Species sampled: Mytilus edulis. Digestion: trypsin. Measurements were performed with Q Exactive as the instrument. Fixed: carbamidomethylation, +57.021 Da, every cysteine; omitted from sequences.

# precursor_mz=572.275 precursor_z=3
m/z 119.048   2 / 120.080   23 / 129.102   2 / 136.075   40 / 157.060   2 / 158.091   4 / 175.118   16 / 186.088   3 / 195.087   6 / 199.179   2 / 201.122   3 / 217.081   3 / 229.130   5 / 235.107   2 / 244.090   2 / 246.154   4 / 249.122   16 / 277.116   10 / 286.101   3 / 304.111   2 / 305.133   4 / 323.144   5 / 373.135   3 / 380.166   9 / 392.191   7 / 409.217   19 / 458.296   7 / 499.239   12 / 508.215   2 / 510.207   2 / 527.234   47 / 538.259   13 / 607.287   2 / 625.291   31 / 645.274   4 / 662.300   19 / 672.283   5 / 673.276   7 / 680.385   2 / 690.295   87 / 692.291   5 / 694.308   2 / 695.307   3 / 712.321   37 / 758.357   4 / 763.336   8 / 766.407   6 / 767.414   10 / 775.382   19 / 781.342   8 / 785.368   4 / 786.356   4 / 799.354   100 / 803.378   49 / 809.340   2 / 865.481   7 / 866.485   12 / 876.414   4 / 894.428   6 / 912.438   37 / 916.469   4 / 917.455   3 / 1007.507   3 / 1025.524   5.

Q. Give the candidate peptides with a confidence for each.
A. HGQGFYLLSSSEYAR
Conf.: 0.99

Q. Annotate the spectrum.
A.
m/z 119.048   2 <?> / 120.080   23 <Imm-F> / 129.102   2 <?> / 136.075   40 <Imm-Y> / 157.060   2 <?> / 158.091   4 <y1-17> / 175.118   16 <y1> / 186.088   3 <internal GQ> / 195.087   6 <b2> / 199.179   2 <?> / 201.122   3 <internal LS> / 217.081   3 <internal SE> / 229.130   5 <y2-17> / 235.107   2 <internal YA> / 244.090   2 <?> / 246.154   4 <y2> / 249.122   16 <?> / 277.116   10 <?> / 286.101   3 <internal SSE-18> / 304.111   2 <internal SSE> / 305.133   4 <b3-18> / 323.144   5 <b3> / 373.135   3 <?> / 380.166   9 <b4> / 392.191   7 <y3-17> / 409.217   19 <y3> / 458.296   7 <?> / 499.239   12 <a5> / 508.215   2 <?> / 510.207   2 <b5-17> / 527.234   47 <b5> / 538.259   13 <y4> / 607.287   2 <?> / 625.291   31 <y5> / 645.274   4 <?> / 662.300   19 <a6> / 672.283   5 <b6-18> / 673.276   7 <b6-17> / 680.385   2 <?> / 690.295   87 <b6> / 692.291   5 <?> / 694.308   2 <y6-18> / 695.307   3 <?> / 712.321   37 <y6> / 758.357   4 <?> / 763.336   8 <?> / 766.407   6 <?> / 767.414   10 <?> / 775.382   19 <a7> / 781.342   8 <y7-18> / 785.368   4 <b7-18> / 786.356   4 <b7-17> / 799.354   100 <y7> / 803.378   49 <b7> / 809.340   2 <?> / 865.481   7 <?> / 866.485   12 <?> / 876.414   4 <?> / 894.428   6 <y8-18> / 912.438   37 <y8> / 916.469   4 <b8> / 917.455   3 <?> / 1007.507   3 <y9-18> / 1025.524   5 <y9>.

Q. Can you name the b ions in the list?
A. b2, b3, b4, b5, b6, b7 and b8.

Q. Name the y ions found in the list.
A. y1, y2, y3, y4, y5, y6, y7, y8 and y9.